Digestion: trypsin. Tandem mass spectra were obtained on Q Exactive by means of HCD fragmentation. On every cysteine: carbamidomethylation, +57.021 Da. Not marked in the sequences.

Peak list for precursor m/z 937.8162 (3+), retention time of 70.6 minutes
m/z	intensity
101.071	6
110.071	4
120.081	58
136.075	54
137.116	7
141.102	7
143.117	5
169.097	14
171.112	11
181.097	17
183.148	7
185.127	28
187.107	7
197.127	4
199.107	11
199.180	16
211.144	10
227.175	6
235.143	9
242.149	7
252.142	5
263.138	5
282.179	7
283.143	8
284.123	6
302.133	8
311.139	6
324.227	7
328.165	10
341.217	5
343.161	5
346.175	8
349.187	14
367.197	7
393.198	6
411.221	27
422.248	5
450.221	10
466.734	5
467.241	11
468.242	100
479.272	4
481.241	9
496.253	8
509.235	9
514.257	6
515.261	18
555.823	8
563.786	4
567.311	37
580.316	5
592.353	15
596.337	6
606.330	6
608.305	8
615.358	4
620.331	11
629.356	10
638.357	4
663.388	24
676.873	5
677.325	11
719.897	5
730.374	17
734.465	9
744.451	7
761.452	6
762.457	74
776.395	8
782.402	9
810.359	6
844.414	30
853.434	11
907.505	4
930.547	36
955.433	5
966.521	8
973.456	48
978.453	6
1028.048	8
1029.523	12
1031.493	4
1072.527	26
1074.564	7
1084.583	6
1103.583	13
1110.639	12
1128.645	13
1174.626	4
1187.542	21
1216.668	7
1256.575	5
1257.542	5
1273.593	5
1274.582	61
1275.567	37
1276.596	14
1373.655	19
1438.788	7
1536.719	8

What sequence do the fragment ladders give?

Precursor record: m/z 937.8162 | charge 3+ | neutral mass 2810.427 Da.

Series: y; read from: C-terminus; start: water plus a proton (19.018):
y1 185.127: +166.109 = R(+10.01)
y3 411.221: +226.094 = perhaps E + P (order unknown)
y4 468.242: +57.021 = G
y5 567.311: +99.069 = V
y6 730.374: +163.063 = Y
y7 844.414: +114.040 = N
y8 973.456: +129.042 = E
y9 1072.527: +99.071 = V
y10 1187.542: +115.015 = D
y11 1274.582: +87.040 = S
y12 1373.655: +99.073 = V
y13 1536.719: +163.064 = Y
Step from the final y ion to the whole peptide (MH+): 1274.72 = a gap, not read here

Stepping through the b ions from the N-terminus, beginning from a proton (1.007):
b(n) 252.142: +251.135 = a gap, not read here
b(n) 422.248: +170.106 = perhaps A + V, or G + L/I (order unknown)
b(n) 479.272: +57.024 = G
b(n) 592.353: +113.081 = L/I
b(n) 663.388: +71.035 = A
b(n) 762.457: +99.069 = V
b(n) 930.547: +168.090 = perhaps A + P (order unknown)
b(n) 1128.645: +198.098 = perhaps P + T (order unknown)
b(n) 1438.788: +310.143 = perhaps F + Y (order unknown)

Between the cleavages of b 1128.645 and y 1536.719, by the precursor mass: 147.08 = F

Sequence with mass gaps: [251.135][170.106]GLAV[168.090][198.098]FYVSDVENYVG[226.094]R(+10). L = Leu or Ile.

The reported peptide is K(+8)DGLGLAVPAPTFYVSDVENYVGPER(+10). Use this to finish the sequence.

251.135 = K(+8)D (calculated 251.136)
170.106 = GL (calculated 170.106)
168.090 = PA (calculated 168.090)
198.098 = PT (calculated 198.100)
226.094 = PE (calculated 226.095)
Total: 2810.425 Da calculated, 2810.427 Da from the precursor.

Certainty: 0.99
Assigned peaks: 120.081 = imm F, 136.075 = imm Y, 141.102 = PA-CO internal, 143.117 = GL-CO internal, 169.097 = PA internal, 171.112 = GL internal, 181.097 = PT-H2O internal, 185.127 = y1, 187.107 = VS internal, 197.127 = VP internal, 199.107 = PT internal, 235.143 = YV-CO internal, 242.149 = GLA internal, 252.142 = b2, 263.138 = YV internal, 283.143 = FY-CO internal, 284.123 = GPE internal, 302.133 = VSD internal, 311.139 = FY internal, 328.165 = PTF-H2O internal, 341.217 = GLGL internal, 343.161 = VEN internal, 346.175 = PTF internal, 367.197 = PAPT internal, 411.221 = y3, 422.248 = b4, 468.242 = y4, 479.272 = b5, 509.235 = PTFY internal, 555.823 = b12-H2O²⁺, 567.311 = y5, 592.353 = b6, 608.305 = PTFYV internal, 629.356 = b13-H2O²⁺, 638.357 = b13²⁺, 663.388 = b7, 677.325 = PAPTFY internal, 719.897 = b14²⁺, 730.374 = y6, 734.465 = a8, 744.451 = b8-H2O, 762.457 = b8, 844.414 = y7, 930.547 = b10, 973.456 = y8, 1072.527 = y9, 1110.639 = b12-H2O, 1128.645 = b12, 1187.542 = y10, 1256.575 = y11-H2O, 1274.582 = y11, 1373.655 = y12, 1438.788 = b14, 1536.719 = y13